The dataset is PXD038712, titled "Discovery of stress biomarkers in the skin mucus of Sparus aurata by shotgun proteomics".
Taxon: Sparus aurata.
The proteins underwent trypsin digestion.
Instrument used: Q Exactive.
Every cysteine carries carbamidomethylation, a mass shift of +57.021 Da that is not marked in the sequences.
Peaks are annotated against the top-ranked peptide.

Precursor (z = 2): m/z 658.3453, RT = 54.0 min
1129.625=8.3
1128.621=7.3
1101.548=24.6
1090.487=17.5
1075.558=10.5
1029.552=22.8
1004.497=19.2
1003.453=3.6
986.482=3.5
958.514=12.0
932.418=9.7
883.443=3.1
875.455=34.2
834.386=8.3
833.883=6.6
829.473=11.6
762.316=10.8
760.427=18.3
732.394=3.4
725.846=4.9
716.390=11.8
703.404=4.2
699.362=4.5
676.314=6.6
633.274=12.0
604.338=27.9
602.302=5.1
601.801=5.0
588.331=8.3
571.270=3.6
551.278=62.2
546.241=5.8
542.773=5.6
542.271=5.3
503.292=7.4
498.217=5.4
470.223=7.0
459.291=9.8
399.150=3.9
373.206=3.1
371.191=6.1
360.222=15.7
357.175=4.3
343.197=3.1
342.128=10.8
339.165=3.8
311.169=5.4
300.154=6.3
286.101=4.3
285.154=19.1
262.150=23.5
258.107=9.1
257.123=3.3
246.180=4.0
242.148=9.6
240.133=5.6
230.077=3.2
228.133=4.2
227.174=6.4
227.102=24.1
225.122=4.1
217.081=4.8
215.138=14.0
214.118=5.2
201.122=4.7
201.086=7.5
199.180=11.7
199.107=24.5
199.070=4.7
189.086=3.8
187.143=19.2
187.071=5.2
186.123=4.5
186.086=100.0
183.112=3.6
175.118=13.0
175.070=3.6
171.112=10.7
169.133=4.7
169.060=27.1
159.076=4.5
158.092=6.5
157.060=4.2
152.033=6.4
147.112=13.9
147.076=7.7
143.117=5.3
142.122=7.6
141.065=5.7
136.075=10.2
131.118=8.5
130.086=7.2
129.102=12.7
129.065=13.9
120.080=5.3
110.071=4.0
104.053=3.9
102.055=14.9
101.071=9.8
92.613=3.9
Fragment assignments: 175.118 y1+; 503.292 y4+; 604.338 y5+; 703.404 y6+; 760.427 y7+; 875.455 y8+; 1004.497 y9+; 1101.548 y10+; 551.278 y10++; 601.801 y11++; 215.138 b2+; 158.092 y1-NH3+; 986.482 y9-H2O+; 542.271 y10-H2O++; 187.143 a2+; 342.128 int PED; 399.150 int PEDG; 498.217 int PEDGV; 102.055 imm E; 542.773 y10-H2O++ isotope; 602.302 y11++ isotope
Candidates, best first: {"ITPEDGVTTLNR": "secure, 99%"}
Mods: none | Chemical formula: C55H94N16O21 | Monoisotopic mass: 1314.6779 Da | Error: -1.4 ppm | Explained intensity: 30% | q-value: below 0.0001 | Measured neutral mass: 1314.676 Da
Looks chimeric with: GQVAELQEVNVK/2 at m/z 657.36, with 147.112 y1+; 186.086 b2+; 246.180 y2+; 285.154 b3+; 360.222 y3+; 459.291 y4+; 588.331 y5+; 716.390 y6+; 829.473 y7+; 958.514 y8+; 1029.552 y9+; 1128.621 y10+